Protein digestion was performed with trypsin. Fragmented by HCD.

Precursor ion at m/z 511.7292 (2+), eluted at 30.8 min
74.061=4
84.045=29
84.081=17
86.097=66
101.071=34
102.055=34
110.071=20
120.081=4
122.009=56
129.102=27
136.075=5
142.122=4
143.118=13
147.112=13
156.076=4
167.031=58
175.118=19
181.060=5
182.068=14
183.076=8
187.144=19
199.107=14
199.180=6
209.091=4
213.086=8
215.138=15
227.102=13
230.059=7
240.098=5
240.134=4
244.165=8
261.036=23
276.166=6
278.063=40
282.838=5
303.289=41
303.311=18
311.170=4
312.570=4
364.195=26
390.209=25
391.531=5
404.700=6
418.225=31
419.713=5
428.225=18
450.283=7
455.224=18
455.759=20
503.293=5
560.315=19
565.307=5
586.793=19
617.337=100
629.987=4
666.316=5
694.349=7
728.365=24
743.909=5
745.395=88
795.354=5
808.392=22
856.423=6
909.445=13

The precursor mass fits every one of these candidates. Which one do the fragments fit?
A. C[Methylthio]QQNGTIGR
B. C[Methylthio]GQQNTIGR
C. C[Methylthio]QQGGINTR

Select C (C[Methylthio]QQGGINTR). Counting the matched b and y ions gives 5 for A, 2 for B and 8 for C.

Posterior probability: 0.99
Identified fragments: immonium T (74.06), immonium Q-NH3 (84.05), immonium L/I (86.10), immonium Q (101.07), a_1+ (122.01), y_1+ (175.12), b_2-NH3+ (261.04), y_2+ (276.17), b_2+ (278.06), y_7-H2O++ (364.20), y_3+ (390.21), y_8-H2O++ (428.23), y_4+ (503.29), y_5+ (560.32), y_6+ (617.34), y_7-NH3+ (728.37), y_7+ (745.40), y_8-NH3+ (856.42)